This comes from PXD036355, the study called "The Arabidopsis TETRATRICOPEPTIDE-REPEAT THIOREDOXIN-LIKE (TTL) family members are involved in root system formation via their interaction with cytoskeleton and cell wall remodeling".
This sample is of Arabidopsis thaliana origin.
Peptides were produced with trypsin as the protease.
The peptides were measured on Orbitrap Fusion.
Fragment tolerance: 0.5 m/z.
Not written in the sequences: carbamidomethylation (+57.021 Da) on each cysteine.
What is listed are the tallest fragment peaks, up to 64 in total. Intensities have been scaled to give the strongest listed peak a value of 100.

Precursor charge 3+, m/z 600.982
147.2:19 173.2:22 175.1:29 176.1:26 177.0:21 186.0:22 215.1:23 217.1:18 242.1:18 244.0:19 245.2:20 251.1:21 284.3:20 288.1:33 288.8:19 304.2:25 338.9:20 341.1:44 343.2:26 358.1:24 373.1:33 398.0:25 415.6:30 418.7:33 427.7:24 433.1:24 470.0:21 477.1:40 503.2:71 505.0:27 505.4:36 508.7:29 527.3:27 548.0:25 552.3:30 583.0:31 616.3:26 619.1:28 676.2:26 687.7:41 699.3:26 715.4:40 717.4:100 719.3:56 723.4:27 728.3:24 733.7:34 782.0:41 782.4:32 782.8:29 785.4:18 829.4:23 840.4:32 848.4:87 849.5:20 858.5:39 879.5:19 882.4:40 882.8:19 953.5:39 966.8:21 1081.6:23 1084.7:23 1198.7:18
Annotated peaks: y_4 (503.2) | y_5 +L (616.3) | y_6 +T (717.4) | y_7 +M (848.4) | b_4 (505.4) | b_6 +IT (719.3) | b_7 +Y (882.4) | b_8 +A (953.5) | b_8²⁺ (477.1) | y_3-NH3 (373.1) | y_7 13C (849.5)
Putative IDs: {"ARNYITYAMTLLQDK": 0.99}
Calculated mass: 1799.9240 Da
Share of listed intensity explained: 28%
Bond coverage: 7 of 14
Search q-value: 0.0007